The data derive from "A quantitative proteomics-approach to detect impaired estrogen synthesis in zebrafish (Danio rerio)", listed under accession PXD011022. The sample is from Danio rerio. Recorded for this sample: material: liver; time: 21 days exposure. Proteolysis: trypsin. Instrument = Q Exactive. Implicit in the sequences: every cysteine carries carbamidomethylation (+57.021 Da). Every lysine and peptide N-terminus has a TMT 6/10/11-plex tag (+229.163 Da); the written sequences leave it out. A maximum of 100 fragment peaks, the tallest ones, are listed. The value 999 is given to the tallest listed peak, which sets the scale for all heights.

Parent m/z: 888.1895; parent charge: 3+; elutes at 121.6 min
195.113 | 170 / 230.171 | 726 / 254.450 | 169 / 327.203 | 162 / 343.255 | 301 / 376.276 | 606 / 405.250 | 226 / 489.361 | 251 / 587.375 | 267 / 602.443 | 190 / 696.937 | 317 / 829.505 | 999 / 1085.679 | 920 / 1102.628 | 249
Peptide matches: {"IPFLEICAPPPIPSGLELLK": "probable, 90%"}
Modified residues: only the fixed ones
Mass error: -4.4 ppm
Intensity explained: 94%
Bonds covered: 9 of 19
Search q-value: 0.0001
Protein match: Sulfotransferase (sult1st6, Q6DHH8)
Protein positions: 91-110
Neutral mass: 2661.547 Da
Stretches of unproven order: P2-F3, L4-E5, I6-C7, A8-P9, P10-I12, P13-E17
Peak annotations:
m/z 195.113: internal PP
m/z 230.171: whole tag
m/z 343.255: b1
m/z 376.276: y1
m/z 405.250: internal PPPI
m/z 489.361: y2
m/z 587.375: b3
m/z 602.443: y3
m/z 696.937: y11++
m/z 829.505: b5
m/z 1085.679: y8
m/z 1102.628: b7